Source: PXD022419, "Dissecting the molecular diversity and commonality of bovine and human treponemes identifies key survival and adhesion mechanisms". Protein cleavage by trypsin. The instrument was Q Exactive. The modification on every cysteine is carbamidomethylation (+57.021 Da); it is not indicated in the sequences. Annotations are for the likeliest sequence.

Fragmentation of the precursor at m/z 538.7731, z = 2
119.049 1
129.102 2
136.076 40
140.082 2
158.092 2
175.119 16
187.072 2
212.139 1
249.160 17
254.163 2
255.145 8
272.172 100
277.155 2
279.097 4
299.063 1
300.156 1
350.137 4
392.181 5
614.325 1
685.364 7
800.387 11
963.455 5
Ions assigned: Y immonium at 136.076, y1-NH3 at 158.092, y1 at 175.119, a2 at 249.160, b2 at 277.155, int YD at 279.097, b3 at 392.181, y5 at 685.364, y6 at 800.387, y7 at 963.455
Suggested sequence: IYDIVFER with a sodium ion in place of a proton (+21.982 Da); the site is not settled
Reliability: 0.90
Source protein: Endoglucanase (SAMN04487775_11121, A0A1I3MX16)
Location: 83-90
Precursor neutral mass: 1075.532 Da